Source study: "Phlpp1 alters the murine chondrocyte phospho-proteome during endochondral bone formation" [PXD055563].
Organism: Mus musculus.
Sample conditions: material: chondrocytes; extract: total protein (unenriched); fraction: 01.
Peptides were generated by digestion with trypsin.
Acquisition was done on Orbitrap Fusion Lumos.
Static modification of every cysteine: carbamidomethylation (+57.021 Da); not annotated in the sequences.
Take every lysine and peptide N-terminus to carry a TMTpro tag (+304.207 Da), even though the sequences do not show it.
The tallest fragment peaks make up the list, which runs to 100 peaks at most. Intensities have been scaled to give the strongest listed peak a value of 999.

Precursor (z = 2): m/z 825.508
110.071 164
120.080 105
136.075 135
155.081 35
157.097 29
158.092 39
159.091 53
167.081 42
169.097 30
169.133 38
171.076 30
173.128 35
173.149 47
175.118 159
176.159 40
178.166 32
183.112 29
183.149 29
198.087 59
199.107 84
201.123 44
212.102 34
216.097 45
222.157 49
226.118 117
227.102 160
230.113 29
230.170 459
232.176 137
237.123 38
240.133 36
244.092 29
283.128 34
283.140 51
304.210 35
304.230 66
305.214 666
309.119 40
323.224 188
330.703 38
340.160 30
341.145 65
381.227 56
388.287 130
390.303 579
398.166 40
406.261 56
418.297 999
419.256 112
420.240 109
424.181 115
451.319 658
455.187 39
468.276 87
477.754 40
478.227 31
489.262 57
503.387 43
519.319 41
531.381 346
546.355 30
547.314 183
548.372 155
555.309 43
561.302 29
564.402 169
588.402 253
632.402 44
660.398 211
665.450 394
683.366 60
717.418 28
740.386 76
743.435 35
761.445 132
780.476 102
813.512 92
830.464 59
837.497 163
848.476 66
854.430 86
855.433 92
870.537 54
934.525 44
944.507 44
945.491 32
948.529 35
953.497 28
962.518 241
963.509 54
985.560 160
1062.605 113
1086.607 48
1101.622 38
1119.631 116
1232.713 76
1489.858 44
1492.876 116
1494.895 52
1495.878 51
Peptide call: ILGPQGN[+0.9840]TIK
Chance of being right: 0.99
Mods: deamidation on N7
Elemental formula: C62[13C]14H130N14[15N]4O21
Bond coverage: 8 of 9
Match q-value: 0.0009
Taxon: Mus musculus
Precursor neutral mass: 1649.001 Da
Order taken from the database: P4-Q5
Peaks accounted for: 155.081 = int GP, 226.118 = int PQ, 283.140 = int GPQ, 305.214 = intact tag, 340.160 = int GPQG, 390.303 = a1, 398.166 = int PQGN[+0.9840], 418.297 = b1, 419.256 = y5^2+, 451.319 = y1, 503.387 = a2, 531.381 = b2, 564.402 = y2, 588.402 = b3, 665.450 = y3, 780.476 = y4, 813.512 = b5, 837.497 = y5, 870.537 = b6, 948.529 = y6-NH3, 985.560 = b7, 1062.605 = y7, 1086.607 = b8, 1101.622 = y8-H2O, 1119.631 = y8, 1232.713 = y9